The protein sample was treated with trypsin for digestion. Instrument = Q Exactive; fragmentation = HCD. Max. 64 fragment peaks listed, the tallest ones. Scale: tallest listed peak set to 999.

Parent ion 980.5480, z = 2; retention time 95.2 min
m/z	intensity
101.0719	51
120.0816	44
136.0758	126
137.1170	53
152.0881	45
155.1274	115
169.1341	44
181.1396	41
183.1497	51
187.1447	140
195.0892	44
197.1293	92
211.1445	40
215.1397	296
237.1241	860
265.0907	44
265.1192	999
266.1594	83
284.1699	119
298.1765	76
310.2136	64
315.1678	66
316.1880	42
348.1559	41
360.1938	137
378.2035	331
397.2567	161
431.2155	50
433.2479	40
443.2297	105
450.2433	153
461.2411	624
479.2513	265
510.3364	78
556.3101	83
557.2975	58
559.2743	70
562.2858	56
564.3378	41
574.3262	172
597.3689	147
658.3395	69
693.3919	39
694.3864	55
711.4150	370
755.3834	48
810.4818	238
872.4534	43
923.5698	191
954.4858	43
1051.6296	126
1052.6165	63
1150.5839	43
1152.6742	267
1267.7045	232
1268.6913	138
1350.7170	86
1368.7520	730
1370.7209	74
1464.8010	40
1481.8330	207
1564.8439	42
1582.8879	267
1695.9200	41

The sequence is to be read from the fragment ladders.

The precursor is at m/z 980.5480, its charge is 2+, and its neutral mass is 1959.081 Da.

The y series goes from the C-terminus, and its starting value is water plus a proton (19.018):
y1 155.1274: +136.1096 = K(+8.01)
y2 284.1699: +129.0425 = E
y3 397.2567: +113.0868 = L/I
y4 510.3364: +113.0797 = L/I
y5 597.3689: +87.0325 = S
y6 711.4150: +114.0461 = N
y7 810.4818: +99.0668 = V
y8 923.5698: +113.0880 = L/I
y9 1051.6296: +128.0598 = Q
y10 1152.6742: +101.0446 = T
y11 1267.7045: +115.0303 = D
y12 1368.7520: +101.0475 = T
y13 1481.8330: +113.0810 = L/I
y14 1582.8879: +101.0549 = T
Mass difference, last y ion to MH+: 377.20 = an unresolved gap

For the b series, read from the N-terminus and start from a proton (1.007):
b2 265.1192: +264.1119 = a mass that would fit T + Y
b3 378.2035: +113.0843 = L/I
b4 479.2513: +101.0478 = T
b6 693.3919: +214.1406 = a mass that would fit L/I + T

From these steps alone: [gap 264.1119]LTLTDTQLVNSLLEK[+8.0142]. L stands for leucine or isoleucine, which have the same mass.

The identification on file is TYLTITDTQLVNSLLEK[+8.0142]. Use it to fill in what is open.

The gap of 264.1119 is TY, calculated 264.111.
The whole peptide comes to 1959.066 Da, against 1959.081 measured.

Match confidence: very strong, 99%
Identified fragments: {"b2": 265.1192, "a2": 237.1241, "y12": 1368.7520, "b4-18": 461.2411, "y6": 711.4150, "b3": 378.2035, "int LT": 215.1397, "y14": 1582.8879, "y10": 1152.6742, "b4": 479.2513, "y7": 810.4818, "y11": 1267.7045, "y13": 1481.8330, "y8": 923.5698, "b5-18": 574.3262, "y3": 397.2567, "y5": 597.3689, "int LT-28": 187.1447, "b3-18": 360.1938, "y9": 1051.6296, "imm Y": 136.0758, "y2": 284.1699, "y1": 155.1274, "int LT-18": 197.1293, "y2-18": 266.1594, "y4": 510.3364, "int TIT-18": 298.1765, "int NSL": 315.1678, "y6-17": 694.3864, "y1-18": 137.1170, "imm Q": 101.0719, "int TITD": 431.2155, "int TIT": 316.1880, "y13-17": 1464.8010, "b6": 693.3919}